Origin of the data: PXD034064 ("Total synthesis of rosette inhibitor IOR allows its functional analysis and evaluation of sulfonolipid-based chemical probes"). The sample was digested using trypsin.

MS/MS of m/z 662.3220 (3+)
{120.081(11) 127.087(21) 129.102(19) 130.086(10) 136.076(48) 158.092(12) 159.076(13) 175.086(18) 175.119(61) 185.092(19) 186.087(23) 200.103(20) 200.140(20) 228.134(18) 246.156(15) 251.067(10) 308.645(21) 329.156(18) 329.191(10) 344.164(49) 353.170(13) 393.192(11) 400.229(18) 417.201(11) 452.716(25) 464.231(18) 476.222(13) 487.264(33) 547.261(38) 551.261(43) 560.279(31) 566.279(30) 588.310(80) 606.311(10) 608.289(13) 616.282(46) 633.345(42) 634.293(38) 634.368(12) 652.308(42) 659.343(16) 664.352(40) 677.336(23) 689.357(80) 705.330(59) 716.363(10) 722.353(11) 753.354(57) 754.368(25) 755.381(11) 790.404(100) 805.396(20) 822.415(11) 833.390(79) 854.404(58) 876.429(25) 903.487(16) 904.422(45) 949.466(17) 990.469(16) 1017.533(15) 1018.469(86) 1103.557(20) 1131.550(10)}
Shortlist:
#1 RGDFASAQANLTTTSAAM[+15.9949]R: high
Calculated mass: 1983.9432 Da | Matched intensity: 79% | Backbone bonds with an ion: 15 of 18 | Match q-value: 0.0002 | Protein: VWFA domain-containing protein (PTSG_11020, F2USG6) | Location: 454-472 | Measured neutral mass: 1983.944 Da | Stretches of unproven order: R1-D3, A17-M18
Peak annotations: 120.08: imm F, 158.09: y1-17, 159.08: internal-AS, 175.12: y1, 186.09: internal-AN, 200.10: internal-AQ, 200.14: internal-NL-28, 228.13: internal-NL, 308.65: b6-18^2+, 329.16: b3, 329.19: y3-64, 344.16: b7-18^2+, 353.17: b7^2+, 393.19: y3, 400.23: y4-64, 417.20: b8^2+, 452.72: b9^2+, 464.23: y4, 476.22: b4, 487.26: y5-64, 547.26: b5, 551.26: y5, 566.28: b11^2+, 588.31: y6-64, 608.29: b12-17^2+, 616.28: b6-18, 634.29: b6, 652.31: y6, 677.34: a7, 689.36: y7-64, 705.33: b7, 753.35: y7, 790.40: y8-64, 805.40: a8, 833.39: b8, 854.40: y8, 876.43: a9, 903.49: y9-64, 904.42: b9, 949.47: y9-18, 990.47: a10, 1017.53: y10-64, 1018.47: b10, 1103.56: a11, 1131.55: b11